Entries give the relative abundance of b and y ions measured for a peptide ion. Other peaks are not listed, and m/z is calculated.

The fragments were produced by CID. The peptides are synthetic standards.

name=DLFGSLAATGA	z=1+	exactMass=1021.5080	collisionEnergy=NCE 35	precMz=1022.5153
peak_mz|Int.|assignment
503.282|0.02|y6
590.314|0.02|y7
633.324|0.08|b6
647.336|0.03|y8
704.361|0.28|b7
775.398|0.53|b8
794.404|0.07|y9
876.446|1.00|b9
933.468|0.26|b10

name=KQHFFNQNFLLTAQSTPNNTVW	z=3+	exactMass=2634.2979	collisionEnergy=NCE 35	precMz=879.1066
peak_mz|Int.|assignment
304.166|0.02|y2
596.288|0.05|b9++
652.830|0.12|b10++
709.372|0.25|b11++
730.352|0.08|y6
759.896|0.14|b12++
795.415|0.14|b13++
802.399|0.03|b6
831.400|0.03|y7
859.444|0.14|b14++
902.960|0.05|b15++
918.432|0.03|y8
953.484|0.19|b16++
1046.490|0.03|y9
1059.032|0.02|b18++
1116.053|0.05|b19++
1117.527|0.05|y10
1166.577|0.24|b20++
1216.111|1.00|b21++
1218.575|0.09|y11
1331.659|0.02|y12

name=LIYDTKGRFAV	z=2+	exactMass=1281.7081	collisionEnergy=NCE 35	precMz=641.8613
peak_mz|Int.|assignment
227.175|0.11|b2
390.239|0.21|b3
447.246|0.05|y8++
474.269|0.05|b8++
492.293|0.04|y4
505.266|0.07|b4
528.777|1.00|y9++
547.803|0.08|b9++
549.314|0.39|y5
583.322|0.16|b10++
585.319|0.16|y10++
606.313|0.07|b5
677.409|0.16|y6
734.408|0.02|b6
778.457|0.27|y7
791.430|0.02|b7
893.484|0.16|y8
947.531|0.04|b8
1056.547|0.26|y9

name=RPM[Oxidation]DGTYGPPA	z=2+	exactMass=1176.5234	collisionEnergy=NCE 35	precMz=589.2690
peak_mz|Int.|assignment
187.108|0.14|y2
254.161|0.04|b2
284.160|0.63|y3
341.182|0.31|y4
401.197|0.02|b3
447.692|0.16|b8++
496.219|0.50|b9++
504.245|0.14|y5
516.224|0.04|b4
544.745|0.58|b10++
573.245|0.02|b5
662.314|0.02|y7
674.293|0.22|b6
777.341|0.01|y8
837.356|0.65|b7
894.377|1.00|b8
924.377|0.04|y9
991.430|0.10|b9

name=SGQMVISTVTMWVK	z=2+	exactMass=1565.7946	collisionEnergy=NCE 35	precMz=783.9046
peak_mz|Int.|assignment
246.181|0.03|y2
273.119|0.05|b3
404.160|0.08|b4
432.261|0.20|y3
503.228|0.32|b5
563.301|0.20|y4
616.312|0.33|b6
664.349|0.31|y5
703.344|0.13|b7
711.878|0.02|y12++
763.417|0.18|y6
804.392|0.03|b8
864.465|0.21|y7
903.460|0.08|b9
951.497|0.75|y8
1004.508|0.12|b10
1064.581|1.00|y9
1135.549|0.07|b11
1163.649|0.20|y10
1294.690|0.11|y11
1321.628|0.11|b12
1420.696|0.13|b13

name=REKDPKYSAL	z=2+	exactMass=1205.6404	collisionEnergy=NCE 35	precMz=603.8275
peak_mz|Int.|assignment
286.151|0.02|b2
377.714|0.03|b6++
414.246|0.03|b3
453.234|0.02|y4
459.246|0.12|b7++
502.762|0.14|b8++
525.777|0.02|y9++
529.273|1.00|b4
538.280|0.49|b9++
581.329|0.03|y5
678.382|0.71|y6
754.421|0.07|b6
917.484|0.02|b7

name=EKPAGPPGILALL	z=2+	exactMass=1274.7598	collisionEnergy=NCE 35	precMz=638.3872
peak_mz|Int.|assignment
245.186|0.23|y2
258.145|0.05|b2
316.223|0.05|y3
355.198|0.01|b3
424.237|0.02|b9++
426.235|0.08|b4
429.307|0.07|y4
480.779|0.04|b10++
483.256|0.09|b5
516.298|0.45|b11++
572.840|0.66|b12++
573.866|0.27|y12++
580.309|0.03|b6
599.413|0.01|y6
677.362|0.01|b7
696.465|0.04|y7
734.383|0.01|b8
793.518|0.16|y8
847.467|0.12|b9
850.540|0.13|y9
960.551|0.24|b10
1018.630|1.00|y11
1031.588|0.47|b11
1144.672|0.04|b12